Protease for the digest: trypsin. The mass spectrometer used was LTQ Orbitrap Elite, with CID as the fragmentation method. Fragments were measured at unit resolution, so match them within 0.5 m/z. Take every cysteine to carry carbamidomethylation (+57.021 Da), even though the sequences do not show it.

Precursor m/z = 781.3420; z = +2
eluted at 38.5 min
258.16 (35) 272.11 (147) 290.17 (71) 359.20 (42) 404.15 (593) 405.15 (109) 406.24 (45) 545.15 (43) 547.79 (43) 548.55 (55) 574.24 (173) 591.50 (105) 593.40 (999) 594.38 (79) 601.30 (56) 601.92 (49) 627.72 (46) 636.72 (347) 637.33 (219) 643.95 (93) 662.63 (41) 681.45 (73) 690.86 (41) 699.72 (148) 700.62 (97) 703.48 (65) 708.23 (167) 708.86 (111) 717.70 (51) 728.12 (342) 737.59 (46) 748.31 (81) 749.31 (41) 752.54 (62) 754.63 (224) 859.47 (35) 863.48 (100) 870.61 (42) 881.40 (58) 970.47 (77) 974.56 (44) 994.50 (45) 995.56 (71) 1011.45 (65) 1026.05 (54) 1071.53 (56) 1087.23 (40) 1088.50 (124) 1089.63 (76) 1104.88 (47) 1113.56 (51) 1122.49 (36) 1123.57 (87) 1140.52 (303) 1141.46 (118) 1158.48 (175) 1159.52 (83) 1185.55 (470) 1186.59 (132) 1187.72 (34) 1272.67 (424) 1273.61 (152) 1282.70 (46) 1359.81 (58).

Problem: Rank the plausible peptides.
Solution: W(+15.99)SSPPQCEGLPCK, probability 90%

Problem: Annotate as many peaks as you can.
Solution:
- 404.15: y3
- 574.24: y5
- 703.48: y6
- 863.48: y7
- 1088.50: y9
- 1185.55: y10
- 593.40: y10 2+
- 1272.67: y11
- 636.72: y11 2+
- 1359.81: y12
- 859.47: b7
- 1158.48: b10
- 974.56: y8-NH3
- 1071.53: y9-NH3
- 272.11: b2-H2O
- 359.20: b3-H2O
- 681.45: b6-H2O
- 970.47: b8-H2O
- 1140.52: b10-H2O
- 405.15: y3 13C
- 1089.63: y9 13C
- 1159.52: b10 13C
- 1186.59: y10 13C
- 1273.61: y11 13C

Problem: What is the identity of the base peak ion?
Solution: The signal at m/z 593.40 is annotated y10 2+: the last 10 residues (PPQCEGLPCK), charge 2+.

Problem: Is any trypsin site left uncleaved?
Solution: No missed cleavages.

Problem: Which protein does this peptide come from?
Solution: Complement factor H (CFH, P08603), residues 920 to 932.